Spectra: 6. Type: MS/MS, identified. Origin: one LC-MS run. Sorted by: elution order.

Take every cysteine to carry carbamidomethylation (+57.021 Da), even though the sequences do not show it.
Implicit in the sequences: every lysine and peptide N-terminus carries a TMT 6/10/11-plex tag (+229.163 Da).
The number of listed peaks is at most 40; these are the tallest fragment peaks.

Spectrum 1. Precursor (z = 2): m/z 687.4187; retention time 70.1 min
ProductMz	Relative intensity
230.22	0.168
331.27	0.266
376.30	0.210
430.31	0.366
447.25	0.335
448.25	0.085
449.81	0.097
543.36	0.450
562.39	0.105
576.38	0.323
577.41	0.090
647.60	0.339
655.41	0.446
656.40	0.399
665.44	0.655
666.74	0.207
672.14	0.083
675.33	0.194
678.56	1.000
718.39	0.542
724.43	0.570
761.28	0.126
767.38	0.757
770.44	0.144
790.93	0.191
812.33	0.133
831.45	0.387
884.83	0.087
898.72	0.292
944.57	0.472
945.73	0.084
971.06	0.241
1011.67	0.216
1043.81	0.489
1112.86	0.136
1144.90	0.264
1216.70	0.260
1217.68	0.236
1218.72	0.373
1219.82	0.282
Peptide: TVILNQLTSR
Estimated probability: 0.99
Theoretical neutral mass: 1372.8241 Da | Intensity explained: 40% | Bond coverage: 8 of 9 | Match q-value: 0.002 | Protein match: Polymeric immunoglobulin receptor (PIGR, P01833) | Specificity: one end was not made by the enzyme
Assignments: y6 = 718.39; y7 = 831.45; y8 = 944.57; y9 = 1043.81; b1 = 331.27; b2 = 430.31; b3 = 543.36; b5 = 770.44; b6 = 898.72; b7 = 1011.67; b8 = 1112.86; parent-18^2+ = 678.56; y8 isotope = 945.73

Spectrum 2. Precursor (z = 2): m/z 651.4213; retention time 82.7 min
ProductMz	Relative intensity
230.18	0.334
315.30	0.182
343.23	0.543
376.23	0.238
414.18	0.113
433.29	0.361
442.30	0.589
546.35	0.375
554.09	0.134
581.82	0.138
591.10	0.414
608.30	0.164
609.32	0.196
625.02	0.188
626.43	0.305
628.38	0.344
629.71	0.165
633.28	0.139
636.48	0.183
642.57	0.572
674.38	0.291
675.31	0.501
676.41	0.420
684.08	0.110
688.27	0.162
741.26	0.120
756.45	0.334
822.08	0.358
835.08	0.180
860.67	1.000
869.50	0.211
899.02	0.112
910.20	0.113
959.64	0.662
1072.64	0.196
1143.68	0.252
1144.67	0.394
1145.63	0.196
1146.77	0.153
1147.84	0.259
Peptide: LVWQLGK
Estimated probability: 0.99
Theoretical neutral mass: 1300.8273 Da | Intensity explained: 50% | Bond coverage: 6 of 6 | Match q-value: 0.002 | Protein match: Heat shock protein 105 kDa (HSPH1, Q92598) | Specificity: one end was not made by the enzyme
Assignments: y1 = 376.23; y2 = 433.29; y3 = 546.35; y4 = 674.38; y5 = 860.67; y6 = 959.64; b1 = 343.23; b2 = 442.30; b3 = 628.38; b4 = 756.45; b5 = 869.50; a1 = 315.30; a2 = 414.18; parent-18^2+ = 642.57

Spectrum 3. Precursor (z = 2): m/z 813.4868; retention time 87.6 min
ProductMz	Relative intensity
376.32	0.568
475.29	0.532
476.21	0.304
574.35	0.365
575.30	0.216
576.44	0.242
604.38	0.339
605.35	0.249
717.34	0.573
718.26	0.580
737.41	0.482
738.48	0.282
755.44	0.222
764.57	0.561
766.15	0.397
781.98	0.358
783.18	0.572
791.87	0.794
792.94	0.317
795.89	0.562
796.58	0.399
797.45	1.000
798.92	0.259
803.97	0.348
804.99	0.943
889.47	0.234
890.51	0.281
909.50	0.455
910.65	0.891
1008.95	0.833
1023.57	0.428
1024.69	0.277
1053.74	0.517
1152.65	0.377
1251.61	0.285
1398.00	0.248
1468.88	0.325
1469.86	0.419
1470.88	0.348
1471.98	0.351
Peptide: STWLTAYVVK
Estimated probability: 0.99
Theoretical neutral mass: 1624.9594 Da | Intensity explained: 23% | Bond coverage: 6 of 9 | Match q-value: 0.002 | Specificity: one end was not made by the enzyme
Assignments: y1 = 376.32; y2 = 475.29; y3 = 574.35; y4 = 737.41; y6 = 909.50; b3 = 604.38; b4 = 717.34; b6 = 889.47; a3 or b8^2+ = 576.44; y4 isotope = 738.48

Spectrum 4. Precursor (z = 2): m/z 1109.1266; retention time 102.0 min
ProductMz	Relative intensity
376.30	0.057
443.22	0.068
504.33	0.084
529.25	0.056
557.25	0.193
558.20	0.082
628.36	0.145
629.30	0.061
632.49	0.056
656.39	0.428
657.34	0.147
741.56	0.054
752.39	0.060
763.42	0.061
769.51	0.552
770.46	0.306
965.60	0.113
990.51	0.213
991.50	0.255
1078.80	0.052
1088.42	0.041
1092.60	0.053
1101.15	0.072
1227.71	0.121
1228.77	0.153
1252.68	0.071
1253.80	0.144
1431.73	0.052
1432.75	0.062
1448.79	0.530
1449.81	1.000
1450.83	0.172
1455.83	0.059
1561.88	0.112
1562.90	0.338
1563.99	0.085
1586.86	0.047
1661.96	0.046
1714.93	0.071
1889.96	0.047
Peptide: VNNVLPVFDNLMQQK
Estimated probability: 0.99
Theoretical neutral mass: 2216.2393 Da | Intensity explained: 57% | Bond coverage: 10 of 14 | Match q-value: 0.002 | Protein match: Cathepsin D (CTSD, P07339) | Specificity: one end was not made by the enzyme
Assignments: y1 = 376.30; y2 = 504.33; y3 = 632.49; y4 = 763.42; y6 = 990.51; y8 = 1252.68; y10 = 1448.79; y11 = 1561.88; b2 = 443.22; b3 = 557.25; b4 = 656.39; b5 = 769.51; b7 = 965.60; b9 = 1227.71; y7-17 = 1088.42; y10-17 = 1431.73; b5-17 = 752.39; a3 = 529.25; a4 = 628.36; a5 = 741.56; b3 isotope = 558.20; b4 isotope = 657.34; b5 isotope = 770.46

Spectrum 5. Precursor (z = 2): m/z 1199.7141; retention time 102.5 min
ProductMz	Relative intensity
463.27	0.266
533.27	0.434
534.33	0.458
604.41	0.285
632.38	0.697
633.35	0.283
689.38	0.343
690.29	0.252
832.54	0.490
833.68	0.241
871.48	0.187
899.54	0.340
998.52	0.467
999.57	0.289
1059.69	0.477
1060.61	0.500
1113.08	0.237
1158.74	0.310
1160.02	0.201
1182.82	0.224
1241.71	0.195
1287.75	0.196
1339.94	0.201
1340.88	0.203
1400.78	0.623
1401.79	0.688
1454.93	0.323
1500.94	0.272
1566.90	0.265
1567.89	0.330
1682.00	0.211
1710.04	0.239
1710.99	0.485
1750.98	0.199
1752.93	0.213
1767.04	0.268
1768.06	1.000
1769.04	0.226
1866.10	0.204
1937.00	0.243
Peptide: VFGVGPLVNQVNINALASK
Estimated probability: 0.99
Theoretical neutral mass: 2397.4150 Da | Intensity explained: 56% | Bond coverage: 10 of 18 | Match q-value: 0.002 | Protein match: Complement factor B (CFB, P00751) | Specificity: one end was not made by the enzyme
Assignments: y2 = 463.27; y3 = 534.33; y6 = 832.54; y8 = 1059.69; y9 = 1158.74; y11 = 1400.78; y14 = 1710.04; y15 = 1767.04; y16 = 1866.10; b3 = 533.27; b4 = 632.38; b5 = 689.38; b7 = 899.54; b8 = 998.52; b11 = 1339.94; b13 = 1566.90; a4 = 604.41; a7 = 871.48; b4 isotope = 633.35; y6 isotope = 833.68; b8 isotope = 999.57; b11 isotope = 1340.88

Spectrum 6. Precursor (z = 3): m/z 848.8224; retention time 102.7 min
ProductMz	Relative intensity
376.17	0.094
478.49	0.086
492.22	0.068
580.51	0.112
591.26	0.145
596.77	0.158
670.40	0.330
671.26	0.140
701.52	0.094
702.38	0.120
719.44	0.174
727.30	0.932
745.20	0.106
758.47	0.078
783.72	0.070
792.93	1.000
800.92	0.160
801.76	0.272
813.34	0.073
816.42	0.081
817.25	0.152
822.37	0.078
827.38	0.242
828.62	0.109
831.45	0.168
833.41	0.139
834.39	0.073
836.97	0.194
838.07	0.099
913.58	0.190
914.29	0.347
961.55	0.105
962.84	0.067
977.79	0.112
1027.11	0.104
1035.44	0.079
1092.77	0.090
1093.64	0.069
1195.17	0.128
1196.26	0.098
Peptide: FN[+0.9840]KPFVFLMIEQNTK
Estimated probability: 0.98
Theoretical neutral mass: 2543.4430 Da | Intensity explained: 56% | Bond coverage: 8 of 14 | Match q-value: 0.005 | Protein match: Alpha-1-antitrypsin (SERPINA1, P01009)
Assignments: y1 = 376.17; y3 = 591.26; y4 = 719.44; y6 = 961.55; y7 = 1092.77; y13^2+ = 1027.11; b2 = 492.22; b6^2+ = 596.77; b7^2+ = 670.40; b8^2+ = 727.30; b9^2+ = 792.93; b11^2+ = 913.58; b12^2+ = 977.79; y4-17 = 702.38; b9-18^2+ = 783.72; y5-17 or b3-18 = 831.45

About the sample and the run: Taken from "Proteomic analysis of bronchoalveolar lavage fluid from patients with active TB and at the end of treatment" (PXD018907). The sample was prepared from Homo sapiens. Sample conditions: material: bronchoalveolar lavage fluid supernatant; mixed groups: active TB pretreatment and end of treatment in one TMT set; extract: albumin and IgG depleted, C18 StageTip fractionated peptides; fraction: fraction 9. Digestion enzyme: trypsin. Setup: Orbitrap Fusion Lumos, CID. Fragment masses are of low resolution, good to about 0.5 m/z.